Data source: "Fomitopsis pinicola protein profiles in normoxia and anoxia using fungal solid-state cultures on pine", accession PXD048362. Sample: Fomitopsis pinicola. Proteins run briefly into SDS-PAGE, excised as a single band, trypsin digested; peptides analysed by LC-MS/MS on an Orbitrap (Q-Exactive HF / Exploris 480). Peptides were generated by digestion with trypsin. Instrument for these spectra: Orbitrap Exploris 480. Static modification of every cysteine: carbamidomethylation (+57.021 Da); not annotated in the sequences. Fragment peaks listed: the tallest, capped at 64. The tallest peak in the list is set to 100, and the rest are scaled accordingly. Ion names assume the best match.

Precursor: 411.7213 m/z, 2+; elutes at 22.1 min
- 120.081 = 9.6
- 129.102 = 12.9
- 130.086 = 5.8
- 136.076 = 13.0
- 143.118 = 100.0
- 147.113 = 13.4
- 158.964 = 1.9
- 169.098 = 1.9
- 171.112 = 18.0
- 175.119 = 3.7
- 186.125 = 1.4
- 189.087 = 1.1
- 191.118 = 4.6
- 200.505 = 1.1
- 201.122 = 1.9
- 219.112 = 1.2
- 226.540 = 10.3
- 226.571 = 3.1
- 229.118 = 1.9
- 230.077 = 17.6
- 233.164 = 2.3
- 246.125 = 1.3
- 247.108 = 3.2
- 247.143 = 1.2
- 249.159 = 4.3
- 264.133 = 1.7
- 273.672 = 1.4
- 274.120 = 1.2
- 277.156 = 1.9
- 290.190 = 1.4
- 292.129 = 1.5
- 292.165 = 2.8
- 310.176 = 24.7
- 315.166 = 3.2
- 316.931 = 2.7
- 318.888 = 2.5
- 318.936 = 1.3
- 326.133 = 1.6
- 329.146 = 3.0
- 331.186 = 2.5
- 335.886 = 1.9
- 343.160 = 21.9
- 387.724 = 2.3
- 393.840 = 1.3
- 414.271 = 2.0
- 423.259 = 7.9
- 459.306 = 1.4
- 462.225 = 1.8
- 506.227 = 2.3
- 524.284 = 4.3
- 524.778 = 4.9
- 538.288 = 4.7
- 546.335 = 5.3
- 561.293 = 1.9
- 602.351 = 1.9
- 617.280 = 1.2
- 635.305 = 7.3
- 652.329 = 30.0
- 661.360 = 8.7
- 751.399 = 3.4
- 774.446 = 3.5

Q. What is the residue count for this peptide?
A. It contains 7 residues.

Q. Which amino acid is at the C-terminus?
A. K, lysine.

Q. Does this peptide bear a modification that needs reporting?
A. None.

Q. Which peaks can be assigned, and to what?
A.
y(1)	147.113
y(2)	310.176
y(3)	423.259
y(4)	538.288
y(5)	652.329
y(6)	751.399
b(2)	171.112
y(1)-H2O	129.102
y(1)-NH3	130.086
y(2)-H2O	292.165
y(5)-NH3	635.305
a(2)	143.118
int(DL-CO)	201.122
int(DL)	229.118
int(ND)	230.077
int(LY-CO)	249.159
int(LY)	277.156
int(VND)	329.146
int(NDL)	343.160
int(NDLY)	506.227
imm(Y)	136.076

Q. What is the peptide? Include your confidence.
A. AVNDLYK - 99%
Probably mixed in: AVQYLDSGKVR (3+), giving y(1) 175.119, y(4) 459.306, y(5) 546.335, y(6) 661.360, y(7) 774.446